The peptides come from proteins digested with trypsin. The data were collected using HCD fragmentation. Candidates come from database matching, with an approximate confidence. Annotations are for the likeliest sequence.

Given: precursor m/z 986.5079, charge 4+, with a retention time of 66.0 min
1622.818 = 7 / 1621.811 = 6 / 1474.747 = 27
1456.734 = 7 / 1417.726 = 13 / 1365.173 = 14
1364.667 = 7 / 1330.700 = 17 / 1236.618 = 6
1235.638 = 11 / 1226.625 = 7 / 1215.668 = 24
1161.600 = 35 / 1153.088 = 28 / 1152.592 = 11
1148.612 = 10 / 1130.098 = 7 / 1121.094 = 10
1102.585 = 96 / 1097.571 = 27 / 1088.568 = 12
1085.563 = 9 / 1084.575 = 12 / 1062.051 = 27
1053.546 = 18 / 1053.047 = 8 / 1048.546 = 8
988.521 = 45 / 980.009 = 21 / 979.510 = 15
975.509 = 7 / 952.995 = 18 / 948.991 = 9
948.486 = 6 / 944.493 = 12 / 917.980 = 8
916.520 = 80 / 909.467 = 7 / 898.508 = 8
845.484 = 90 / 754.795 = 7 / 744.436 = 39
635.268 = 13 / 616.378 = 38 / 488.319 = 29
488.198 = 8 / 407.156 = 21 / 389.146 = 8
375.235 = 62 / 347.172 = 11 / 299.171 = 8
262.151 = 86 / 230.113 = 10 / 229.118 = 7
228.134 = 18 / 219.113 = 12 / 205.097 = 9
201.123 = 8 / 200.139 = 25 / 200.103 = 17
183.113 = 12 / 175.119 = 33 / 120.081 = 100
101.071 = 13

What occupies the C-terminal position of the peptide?
It is arginine (R).

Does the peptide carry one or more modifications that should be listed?
Yes, it is modified: oxidation on M6.

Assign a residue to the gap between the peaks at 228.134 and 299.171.
That is a gap of 71.037, so it matches alanine (A) (residue mass 71.037).

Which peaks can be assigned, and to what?
175.119  y1
262.151  y2
375.235  y3
488.319  y4
616.378  y5
744.436  y6
845.484  y7
916.520  y8
1102.585  y10
1215.668  y11
1330.700  y12
1417.726  y13
1474.747  y14
1621.811  y15
228.134  b2
299.171  b3
952.995  b17^2+
988.521  b18^2+
1062.051  b19^2+
1097.571  b20^2+
1161.600  b21^2+
1364.667  b25^2+
898.508  y8-H2O
1084.575  y10-H2O
1085.563  y10-NH3
1456.734  y14-H2O
944.493  b17-NH3^2+
979.510  b18-H2O^2+
980.009  b18-NH3^2+
1053.047  b19-H2O^2+
1053.546  b19-NH3^2+
1088.568  b20-H2O^2+
1152.592  b21-H2O^2+
1153.088  b21-NH3^2+
1226.625  b22-NH3^2+
101.071  a1
200.139  a2
183.113  int. LS-H2O
200.103  int. AQ
201.123  int. LS
205.097  int. FG
219.113  int. AF
229.118  int. EV
230.113  int. TQ
347.172  int. FAQ
407.156  int. FGSD
120.081  imm. F
1365.173  b25^2+ isotope
1622.818  y15 isotope

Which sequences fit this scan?
QVAGTM[+15.9949]KLELAQYREVAAFAQFGSDLDAATQQLLSR
How sure: near certain

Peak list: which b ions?
b2, b3, b17, b18, b19, b20, b21 and b25.

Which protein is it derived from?
ATP synthase F(1) complex subunit alpha, mitochondrial (ATP5F1A, P25705, Homo sapiens), residues 428 to 463.

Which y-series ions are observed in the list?
y1, y2, y3, y4, y5, y6, y7, y8, y10, y11, y12, y13, y14 and y15.